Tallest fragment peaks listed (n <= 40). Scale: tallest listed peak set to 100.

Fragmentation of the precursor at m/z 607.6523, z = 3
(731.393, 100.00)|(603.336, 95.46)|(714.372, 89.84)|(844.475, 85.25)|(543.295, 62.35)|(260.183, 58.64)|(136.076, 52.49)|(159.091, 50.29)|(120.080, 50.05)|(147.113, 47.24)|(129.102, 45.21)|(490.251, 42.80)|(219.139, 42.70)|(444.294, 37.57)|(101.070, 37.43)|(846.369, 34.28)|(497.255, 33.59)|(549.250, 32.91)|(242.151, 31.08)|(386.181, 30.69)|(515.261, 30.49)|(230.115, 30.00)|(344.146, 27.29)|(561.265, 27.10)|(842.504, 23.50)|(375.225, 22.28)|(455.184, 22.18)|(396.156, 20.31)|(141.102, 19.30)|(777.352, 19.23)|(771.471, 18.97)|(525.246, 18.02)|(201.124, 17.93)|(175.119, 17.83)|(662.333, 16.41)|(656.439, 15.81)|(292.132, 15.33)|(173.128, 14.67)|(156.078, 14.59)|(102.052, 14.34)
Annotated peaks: imm(Q) at 101.07 | y1-H2O at 129.10 | imm(Y) at 136.08 | y1 at 147.11 | imm(W) at 159.09 | internal SL-CO at 173.13 | internal SL at 201.12 | internal LQ at 242.15 | internal LDD at 344.15 | y3 at 375.23 | b3 at 386.18 | y4 at 490.25 | b4 at 549.25 | y5 at 603.34 | b5 at 662.33 | y6-NH3 at 714.37 | y6 at 731.39 | b6 at 777.35 | y7 at 844.48 | b7-H2O at 846.37
Interpretation: WAQYLDSLLQLDDLK
How sure: confident
Share of listed intensity explained: 61%
Bonds covered: 10 of 14
Measured neutral mass: 1819.935 Da
Order not shown by the fragments: W1-Q3, S7-L8, D13-L14

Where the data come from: Proteins were cut into peptides with trypsin.